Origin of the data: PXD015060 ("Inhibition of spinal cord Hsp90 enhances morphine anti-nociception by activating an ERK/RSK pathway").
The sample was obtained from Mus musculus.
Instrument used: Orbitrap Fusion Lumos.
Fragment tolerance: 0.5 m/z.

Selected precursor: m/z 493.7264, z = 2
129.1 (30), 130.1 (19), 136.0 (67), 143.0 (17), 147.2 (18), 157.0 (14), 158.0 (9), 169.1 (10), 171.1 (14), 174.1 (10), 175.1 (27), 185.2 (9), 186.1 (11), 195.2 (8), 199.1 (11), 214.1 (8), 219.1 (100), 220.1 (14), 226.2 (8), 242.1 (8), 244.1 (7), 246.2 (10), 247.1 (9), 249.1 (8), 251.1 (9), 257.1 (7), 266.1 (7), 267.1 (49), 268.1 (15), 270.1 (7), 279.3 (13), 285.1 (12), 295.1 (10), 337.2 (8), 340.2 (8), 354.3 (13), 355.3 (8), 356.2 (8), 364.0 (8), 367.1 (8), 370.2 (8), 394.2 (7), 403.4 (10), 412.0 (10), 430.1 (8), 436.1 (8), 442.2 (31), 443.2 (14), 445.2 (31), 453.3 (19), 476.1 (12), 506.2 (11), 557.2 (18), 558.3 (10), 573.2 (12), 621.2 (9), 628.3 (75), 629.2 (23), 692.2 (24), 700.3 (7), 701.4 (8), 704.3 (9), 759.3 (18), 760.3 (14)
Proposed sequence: YMADM[Oxidation]IAR
ID confidence: confident
Not ruled out: none
Theoretical neutral mass: 985.4361 Da | Bond coverage: 6 of 7 | Source protein: Carboxymethylenebutenolidase homolog (Cmbl, Q8R1G2) | Organism: Mus musculus | Neutral mass: 985.438 Da
Peaks accounted for: y1 = 175.1; y2 = 246.2; y4 = 506.2; y5 = 621.2; y6 = 692.2; b2 = 295.1; b5 = 628.3; y1-H2O = 157.0; a2 = 267.1; b5 M+1 = 629.2